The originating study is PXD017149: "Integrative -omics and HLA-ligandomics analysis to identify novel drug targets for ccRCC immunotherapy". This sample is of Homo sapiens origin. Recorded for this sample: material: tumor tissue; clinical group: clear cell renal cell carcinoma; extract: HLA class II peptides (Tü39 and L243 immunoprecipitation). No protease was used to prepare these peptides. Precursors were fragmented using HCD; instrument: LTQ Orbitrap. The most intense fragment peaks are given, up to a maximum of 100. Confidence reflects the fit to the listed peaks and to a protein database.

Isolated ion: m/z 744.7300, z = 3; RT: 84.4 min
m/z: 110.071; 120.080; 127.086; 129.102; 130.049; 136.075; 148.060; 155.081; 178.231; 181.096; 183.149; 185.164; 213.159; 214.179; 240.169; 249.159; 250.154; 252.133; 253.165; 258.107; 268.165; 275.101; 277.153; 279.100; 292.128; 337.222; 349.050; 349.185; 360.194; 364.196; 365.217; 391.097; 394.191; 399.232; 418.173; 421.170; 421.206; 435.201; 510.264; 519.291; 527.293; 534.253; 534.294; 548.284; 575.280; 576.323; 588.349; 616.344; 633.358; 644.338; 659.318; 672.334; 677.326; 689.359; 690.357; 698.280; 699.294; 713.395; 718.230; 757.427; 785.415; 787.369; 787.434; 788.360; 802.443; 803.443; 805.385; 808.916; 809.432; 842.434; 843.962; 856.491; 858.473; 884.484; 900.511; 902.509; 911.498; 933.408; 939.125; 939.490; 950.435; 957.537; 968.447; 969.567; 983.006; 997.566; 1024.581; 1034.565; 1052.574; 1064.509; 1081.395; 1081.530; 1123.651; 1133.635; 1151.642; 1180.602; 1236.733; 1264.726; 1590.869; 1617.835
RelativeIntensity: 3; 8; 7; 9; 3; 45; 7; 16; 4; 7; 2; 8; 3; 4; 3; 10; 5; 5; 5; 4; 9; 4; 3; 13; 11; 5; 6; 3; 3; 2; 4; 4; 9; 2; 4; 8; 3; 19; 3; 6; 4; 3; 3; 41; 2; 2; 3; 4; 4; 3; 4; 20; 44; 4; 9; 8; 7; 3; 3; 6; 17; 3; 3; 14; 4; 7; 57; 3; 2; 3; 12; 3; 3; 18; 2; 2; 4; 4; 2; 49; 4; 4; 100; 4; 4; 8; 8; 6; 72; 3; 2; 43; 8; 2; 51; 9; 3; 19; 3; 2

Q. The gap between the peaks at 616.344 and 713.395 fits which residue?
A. With a residue mass of 97.053, proline (P) matches the gap of 97.051.

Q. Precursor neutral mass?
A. With 1.00728 as the proton mass, (m/z − 1.00728) × 3 = 2231.168 Da.

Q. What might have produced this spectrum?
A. GPLPPGPPPEIVIYQELRME (0.99)

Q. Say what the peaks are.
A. a2 = 127.09 | y1-H2O = 130.05 | immonium Y = 136.08 | y1 = 148.06 | b2 = 155.08 | int. IV-CO = 185.16 | int. IV = 213.16 | a3 = 240.17 | int. IY-CO = 249.16 | b3-H2O = 250.15 | int. PPG = 252.13 | int. QE = 258.11 | b3 = 268.17 | int. IY = 277.15 | y2 = 279.10 | int. YQ = 292.13 | a4 = 337.22 | int. PPGP = 349.19 | b4 = 365.22 | y6-H2O++ = 394.19 | int. ELR = 399.23 | y3-NH3 = 418.17 | int. YQE = 421.17 | int. PPPE = 421.21 | y3 = 435.20 | b6 = 519.29 | int. QELR = 527.29 | int. IYQE = 534.25 | int. PPPEI = 534.29 | y4 = 548.28 | int. PGPPPE = 575.28 | a7 = 588.35 | b7 = 616.34 | int. PPPEIV = 633.36 | y5-H2O = 659.32 | y5 = 677.33 | b8 = 713.40 | y6-H2O = 787.37 | y6-NH3 = 788.36 | y6 = 805.39 | y13++ = 808.92 | a10 = 911.50 | b10 = 939.49 | y7-H2O = 950.44 | y7 = 968.45 | y17++ = 983.01 | a11 = 1024.58 | b11-H2O = 1034.57 | b11 = 1052.57 | y8-NH3 = 1064.51 | y8 = 1081.53 | a12 = 1123.65 | b12-H2O = 1133.64 | b12 = 1151.64 | y9 = 1180.60 | a13 = 1236.73 | b13 = 1264.73

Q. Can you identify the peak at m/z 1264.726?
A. m/z 1264.726 is assigned as b13, that is, the first 13 residues (GPLPPGPPPEIVI), charge 1+.

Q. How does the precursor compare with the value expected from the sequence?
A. The deviation from the calculated m/z of 744.7293 is +1.0 ppm.

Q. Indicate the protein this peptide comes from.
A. Prostaglandin reductase 1 (PTGR1, Q14914), residues 249 to 268.

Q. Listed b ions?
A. b2, b3, b4, b6, b7, b8, b10, b11, b12 and b13.